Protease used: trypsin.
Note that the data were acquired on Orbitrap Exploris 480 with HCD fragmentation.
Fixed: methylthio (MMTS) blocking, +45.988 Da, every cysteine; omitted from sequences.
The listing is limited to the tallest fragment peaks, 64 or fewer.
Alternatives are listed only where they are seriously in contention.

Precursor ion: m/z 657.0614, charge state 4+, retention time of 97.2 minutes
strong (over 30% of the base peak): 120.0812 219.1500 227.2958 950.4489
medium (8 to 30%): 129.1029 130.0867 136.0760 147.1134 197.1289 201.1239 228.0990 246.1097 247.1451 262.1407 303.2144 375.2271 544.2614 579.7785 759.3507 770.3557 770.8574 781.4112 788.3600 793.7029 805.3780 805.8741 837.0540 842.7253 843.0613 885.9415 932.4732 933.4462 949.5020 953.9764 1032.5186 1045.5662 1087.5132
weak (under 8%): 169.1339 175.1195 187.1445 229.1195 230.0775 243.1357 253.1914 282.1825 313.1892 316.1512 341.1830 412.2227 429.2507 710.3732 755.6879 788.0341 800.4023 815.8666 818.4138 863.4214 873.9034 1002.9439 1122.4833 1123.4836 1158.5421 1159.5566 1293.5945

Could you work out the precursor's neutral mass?
Result 2624.216 Da; calc: (m/z − 1.00728) × 4.

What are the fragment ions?
147.11 -> y1, 262.14 -> y2, 375.23 -> y3, 863.42 -> y7, 950.45 -> y8, 1087.51 -> y9, 544.26 -> y9++, 1158.54 -> y10, 579.78 -> y10++, 953.98 -> y17++, 755.69 -> y20+++, 793.70 -> y21+++, 842.73 -> y22+++, 247.15 -> b2, 129.10 -> y1-H2O, 130.09 -> y1-NH3, 219.15 -> a2, 201.12 -> internal EV-CO, 229.12 -> internal EV, 230.08 -> internal ND, 243.14 -> internal LE, 120.08 -> Imm-F, 843.06 -> y22+++ isotope

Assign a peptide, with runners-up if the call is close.
VFNDNEHNGVLEVAHSMVEELDK
Assignment confidence: confident
Other candidates: none found

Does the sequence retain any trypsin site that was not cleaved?
Zero.

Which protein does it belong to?
Probable protein arginine N-methyltransferase 3 (PRMT3, Q0WVD6), residues 328 to 350; number of other genes with the same peptide: 2.

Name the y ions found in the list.
y1, y2, y3, y7, y8, y9, y10, y17, y20, y21 and y22.